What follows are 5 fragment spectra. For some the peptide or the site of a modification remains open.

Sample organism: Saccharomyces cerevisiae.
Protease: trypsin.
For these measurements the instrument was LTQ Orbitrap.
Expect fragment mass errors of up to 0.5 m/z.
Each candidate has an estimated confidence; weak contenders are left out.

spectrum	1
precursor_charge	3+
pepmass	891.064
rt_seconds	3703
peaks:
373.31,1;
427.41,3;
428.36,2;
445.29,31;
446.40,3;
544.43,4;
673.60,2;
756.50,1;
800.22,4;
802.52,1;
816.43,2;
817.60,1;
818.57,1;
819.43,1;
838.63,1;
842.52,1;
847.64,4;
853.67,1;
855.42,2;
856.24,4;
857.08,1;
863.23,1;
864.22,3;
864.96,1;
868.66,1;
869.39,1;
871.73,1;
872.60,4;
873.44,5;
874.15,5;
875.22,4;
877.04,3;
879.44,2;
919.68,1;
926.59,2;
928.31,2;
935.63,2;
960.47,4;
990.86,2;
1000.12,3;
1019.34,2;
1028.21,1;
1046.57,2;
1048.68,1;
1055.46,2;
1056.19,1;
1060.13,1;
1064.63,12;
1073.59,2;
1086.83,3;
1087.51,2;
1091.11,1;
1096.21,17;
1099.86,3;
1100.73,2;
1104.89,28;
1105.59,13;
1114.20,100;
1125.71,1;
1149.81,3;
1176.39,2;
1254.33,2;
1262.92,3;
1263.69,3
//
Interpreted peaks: y4 at 445.29, y5 +V at 544.43, y9 at 960.47, b19++ at 935.63, b20++ +E at 1000.12, b21++ +E at 1064.63, b22++ +V at 1114.20, y4-H2O at 427.41, b22-H2O++ at 1104.89, y4 isotope at 446.40
Matches:
- VSSFNHSSSGMTSSDSLASEEVPSNK - 0.90
Protein's organism: Saccharomyces cerevisiae

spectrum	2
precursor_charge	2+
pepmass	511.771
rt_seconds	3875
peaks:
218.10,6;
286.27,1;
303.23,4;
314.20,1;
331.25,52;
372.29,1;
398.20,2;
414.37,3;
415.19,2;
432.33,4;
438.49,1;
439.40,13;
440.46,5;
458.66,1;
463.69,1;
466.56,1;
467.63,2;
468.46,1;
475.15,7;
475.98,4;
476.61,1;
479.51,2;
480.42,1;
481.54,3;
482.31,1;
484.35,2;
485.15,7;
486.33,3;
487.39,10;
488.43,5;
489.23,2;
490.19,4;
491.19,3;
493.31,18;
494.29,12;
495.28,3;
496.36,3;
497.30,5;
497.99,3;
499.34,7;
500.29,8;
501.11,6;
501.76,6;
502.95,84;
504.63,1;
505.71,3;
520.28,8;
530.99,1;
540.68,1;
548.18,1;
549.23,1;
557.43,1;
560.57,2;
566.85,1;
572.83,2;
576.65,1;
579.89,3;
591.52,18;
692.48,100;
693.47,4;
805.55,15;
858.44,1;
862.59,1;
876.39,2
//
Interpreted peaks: y4 at 520.28, y5 +A at 591.52, y6 +T at 692.48, y7 +I at 805.55, b2 +C[+57.0215]G at 218.10, b3 +I at 331.25, b4 +T at 432.33, b8 at 876.39, b4-H2O at 414.37, b5-H2O at 485.15, a3 at 303.23, precursor-H2O++ at 502.95, b5-H2O isotope at 486.33, y6 isotope at 693.47
Matches:
- C[+57.0215]GITAPYLK - 0.99
Protein's organism: Saccharomyces cerevisiae

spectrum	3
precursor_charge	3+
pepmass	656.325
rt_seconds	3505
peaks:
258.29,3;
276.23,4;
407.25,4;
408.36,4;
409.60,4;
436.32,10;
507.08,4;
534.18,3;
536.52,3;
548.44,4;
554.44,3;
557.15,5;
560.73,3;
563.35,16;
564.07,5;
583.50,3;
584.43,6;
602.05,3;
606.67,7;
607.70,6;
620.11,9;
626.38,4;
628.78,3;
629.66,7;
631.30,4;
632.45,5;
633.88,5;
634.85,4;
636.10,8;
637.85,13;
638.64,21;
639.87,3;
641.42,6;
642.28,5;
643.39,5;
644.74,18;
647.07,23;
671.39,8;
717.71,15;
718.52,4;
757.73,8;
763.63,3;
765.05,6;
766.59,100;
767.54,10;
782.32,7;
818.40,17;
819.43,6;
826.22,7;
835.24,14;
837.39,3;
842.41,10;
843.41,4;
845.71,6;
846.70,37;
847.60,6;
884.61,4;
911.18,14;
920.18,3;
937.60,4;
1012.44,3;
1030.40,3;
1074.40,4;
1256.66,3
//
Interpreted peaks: no ion series assigned
Matches: unidentified

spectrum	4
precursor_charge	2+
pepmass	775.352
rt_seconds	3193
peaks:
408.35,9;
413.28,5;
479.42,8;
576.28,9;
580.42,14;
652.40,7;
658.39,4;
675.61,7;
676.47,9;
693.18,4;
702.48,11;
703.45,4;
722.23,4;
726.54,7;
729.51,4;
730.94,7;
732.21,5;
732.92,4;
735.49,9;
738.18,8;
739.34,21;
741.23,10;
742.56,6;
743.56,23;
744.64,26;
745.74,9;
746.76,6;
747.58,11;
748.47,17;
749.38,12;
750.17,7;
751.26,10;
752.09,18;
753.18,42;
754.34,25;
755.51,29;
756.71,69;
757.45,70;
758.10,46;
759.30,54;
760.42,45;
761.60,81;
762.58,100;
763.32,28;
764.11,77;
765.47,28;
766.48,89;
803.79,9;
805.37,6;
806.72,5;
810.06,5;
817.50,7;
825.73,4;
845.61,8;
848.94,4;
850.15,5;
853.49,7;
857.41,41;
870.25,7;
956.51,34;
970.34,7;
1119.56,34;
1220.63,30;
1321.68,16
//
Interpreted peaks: y3 +TC[+57.0215]K at 408.35, y4 +A at 479.42, y5 +T at 580.42, y6 +Y at 743.56, y7 +N at 857.41, y8 +V at 956.51, y9 +Y at 1119.56, y10 +T at 1220.63, y11 +T at 1321.68, b8 at 970.34, y11-H2O++ at 652.40, b4-H2O at 413.28, b5-H2O at 576.28, precursor-H2O++ at 766.48
Matches:
- NNTTYVNYTATC[+57.0215]K - 0.99
Protein's organism: Saccharomyces cerevisiae

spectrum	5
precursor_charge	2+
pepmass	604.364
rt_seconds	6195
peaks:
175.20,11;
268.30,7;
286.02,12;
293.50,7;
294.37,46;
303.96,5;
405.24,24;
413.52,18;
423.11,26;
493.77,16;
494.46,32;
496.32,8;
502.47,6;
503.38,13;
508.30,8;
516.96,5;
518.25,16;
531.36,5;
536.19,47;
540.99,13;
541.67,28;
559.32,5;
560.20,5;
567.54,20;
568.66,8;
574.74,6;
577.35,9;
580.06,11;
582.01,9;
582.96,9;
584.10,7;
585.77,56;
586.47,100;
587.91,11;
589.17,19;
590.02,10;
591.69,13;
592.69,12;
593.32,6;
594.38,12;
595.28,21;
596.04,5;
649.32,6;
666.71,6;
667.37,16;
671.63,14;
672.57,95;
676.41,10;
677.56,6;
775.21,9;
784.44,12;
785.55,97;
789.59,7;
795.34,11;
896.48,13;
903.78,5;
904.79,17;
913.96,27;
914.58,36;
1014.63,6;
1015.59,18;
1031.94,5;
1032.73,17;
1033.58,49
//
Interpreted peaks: no ion series assigned
Matches: unknown